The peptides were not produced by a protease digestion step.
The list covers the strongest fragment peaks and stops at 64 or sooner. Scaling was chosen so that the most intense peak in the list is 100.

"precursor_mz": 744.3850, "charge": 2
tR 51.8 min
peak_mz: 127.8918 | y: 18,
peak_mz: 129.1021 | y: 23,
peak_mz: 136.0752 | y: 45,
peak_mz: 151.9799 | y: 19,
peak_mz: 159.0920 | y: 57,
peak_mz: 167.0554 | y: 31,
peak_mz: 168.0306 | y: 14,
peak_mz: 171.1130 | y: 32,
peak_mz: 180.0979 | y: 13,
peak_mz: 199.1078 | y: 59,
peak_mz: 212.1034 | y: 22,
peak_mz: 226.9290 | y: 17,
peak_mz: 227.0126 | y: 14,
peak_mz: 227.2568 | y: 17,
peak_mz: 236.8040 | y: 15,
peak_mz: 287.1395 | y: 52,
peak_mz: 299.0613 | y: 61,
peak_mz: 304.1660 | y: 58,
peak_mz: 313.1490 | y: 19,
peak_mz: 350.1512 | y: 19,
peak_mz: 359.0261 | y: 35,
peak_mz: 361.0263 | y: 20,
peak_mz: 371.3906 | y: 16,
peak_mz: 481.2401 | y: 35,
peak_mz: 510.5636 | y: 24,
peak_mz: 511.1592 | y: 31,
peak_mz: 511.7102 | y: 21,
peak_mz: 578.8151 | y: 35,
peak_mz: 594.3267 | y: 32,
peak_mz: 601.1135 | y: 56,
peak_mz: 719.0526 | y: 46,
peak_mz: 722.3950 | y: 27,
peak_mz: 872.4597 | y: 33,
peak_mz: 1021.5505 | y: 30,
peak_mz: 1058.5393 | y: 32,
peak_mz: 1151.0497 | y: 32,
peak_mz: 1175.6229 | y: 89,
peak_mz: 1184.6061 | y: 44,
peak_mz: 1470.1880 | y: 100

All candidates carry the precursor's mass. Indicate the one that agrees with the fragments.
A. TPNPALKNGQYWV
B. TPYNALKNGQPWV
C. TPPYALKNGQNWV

Result: A, TPNPALKNGQYWV. How many b and y ions does each candidate match? 8 for A, 3 for B and 3 for C.

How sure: 99%
Peak assignments: {"imm(Y)": 136.08, "imm(W)": 159.09, "a2": 171.11, "b2": 199.11, "y2": 304.17, "b3": 313.15, "b5": 481.24, "b6": 594.33, "b10": 1021.55, "y10": 1175.62, "b11": 1184.61}